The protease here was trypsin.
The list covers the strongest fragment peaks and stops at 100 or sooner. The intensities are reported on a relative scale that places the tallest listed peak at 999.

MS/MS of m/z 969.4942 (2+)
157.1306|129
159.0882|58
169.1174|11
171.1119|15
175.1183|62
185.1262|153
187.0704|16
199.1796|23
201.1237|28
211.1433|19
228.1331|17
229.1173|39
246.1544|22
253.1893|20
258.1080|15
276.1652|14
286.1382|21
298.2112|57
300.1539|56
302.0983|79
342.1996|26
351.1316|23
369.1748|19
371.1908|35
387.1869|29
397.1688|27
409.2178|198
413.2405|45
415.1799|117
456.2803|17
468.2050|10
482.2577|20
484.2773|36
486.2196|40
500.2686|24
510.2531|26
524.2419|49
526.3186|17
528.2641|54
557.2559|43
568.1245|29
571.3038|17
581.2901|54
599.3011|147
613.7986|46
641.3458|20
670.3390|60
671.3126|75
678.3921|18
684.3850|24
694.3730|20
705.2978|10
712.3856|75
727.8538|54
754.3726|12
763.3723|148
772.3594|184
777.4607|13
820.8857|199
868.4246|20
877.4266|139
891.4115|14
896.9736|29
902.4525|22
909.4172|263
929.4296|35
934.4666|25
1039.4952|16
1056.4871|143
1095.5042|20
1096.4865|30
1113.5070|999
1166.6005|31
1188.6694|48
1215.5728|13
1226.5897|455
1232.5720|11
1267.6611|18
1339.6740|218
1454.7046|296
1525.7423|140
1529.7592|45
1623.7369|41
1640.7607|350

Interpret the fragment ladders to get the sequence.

Precursor neutral mass is 1936.974 Da (m/z 969.4942, charge state 2+).

y ladder, starting at 19.018 for water plus a proton, read from the C-terminus:
y1 175.1183: +156.1005 = R
y2 246.1544: +71.0361 = A
y3 409.2178: +163.0634 = Y
y4 524.2419: +115.0241 = D
y5 671.3126: +147.0707 = F
y6 772.3594: +101.0468 = T
y7 909.4172: +137.0578 = H
y8 1056.4871: +147.0699 = F
y9 1113.5070: +57.0199 = G
y10 1226.5897: +113.0827 = L/I
y11 1339.6740: +113.0843 = L/I
y12 1454.7046: +115.0306 = D
y13 1525.7423: +71.0377 = A
y14 1640.7607: +115.0184 = a mass that would fit D
Last y ion to MH+: 297.22 = a gap, left open

In the b series, reading runs from the N-terminus and begins at a proton (1.007):
b2 185.1262: +184.1189 = tentatively A + L/I, order unknown
b3 298.2112: +113.0850 = L/I
b4 413.2405: +115.0293 = a mass that would fit D
b5 484.2773: +71.0368 = A
b6 599.3011: +115.0238 = D
b7 712.3856: +113.0845 = L/I
b ion 1267.6611: +555.2755 = a gap, left open
b ion 1529.7592: +262.0981 = tentatively D + F, or M + M, order unknown
Gap between the last b ion and the whole peptide (MH+, less water): 390.21 = a gap, left open

Result: [184.1189]L[115.0293]ADLLGFHTFDYAR, incomplete where a mass is shown. Each L may be isoleucine.

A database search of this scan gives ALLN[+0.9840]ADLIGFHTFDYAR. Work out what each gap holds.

AL accounts for the 184.1189 gap (calc. 184.121).
N[+0.9840] accounts for the 115.0293 gap (calc. 115.027).
Calculated mass 1936.968 Da; observed 1936.974 Da.

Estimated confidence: secure
Annotated peaks:
- 157.13: a2
- 171.11: int. IG
- 175.12: y1
- 185.13: b2
- 187.07: int. N[+0.9840]A
- 201.12: int. LN[+0.9840]-CO
- 229.12: int. LN[+0.9840]
- 246.15: y2
- 298.21: b3
- 300.15: int. LN[+0.9840]A
- 302.10: int. N[+0.9840]AD
- 342.20: int. LLN[+0.9840]
- 409.22: y3
- 413.24: b4
- 415.18: int. LN[+0.9840]AD
- 456.28: a5
- 484.28: b5
- 524.24: y4
- 557.26: y9++
- 571.30: a6
- 581.29: b6-H2O
- 599.30: b6
- 613.80: y10++
- 670.34: y11++
- 671.31: y5
- 684.39: a7
- 694.37: b7-H2O
- 712.39: b7
- 727.85: y12++
- 754.37: y13-H2O++
- 763.37: y13++
- 772.36: y6
- 820.89: y14++
- 868.42: y15-H2O++
- 877.43: y15++
- 891.41: y7-H2O
- 909.42: y7
- 1056.49: y8
- 1095.50: y9-H2O
- 1096.49: y9-NH3
- 1113.51: y9
- 1226.59: y10
- 1267.66: b12
- 1339.67: y11
- 1454.70: y12
- 1525.74: y13
- 1529.76: b14
- 1623.74: y14-NH3
- 1640.76: y14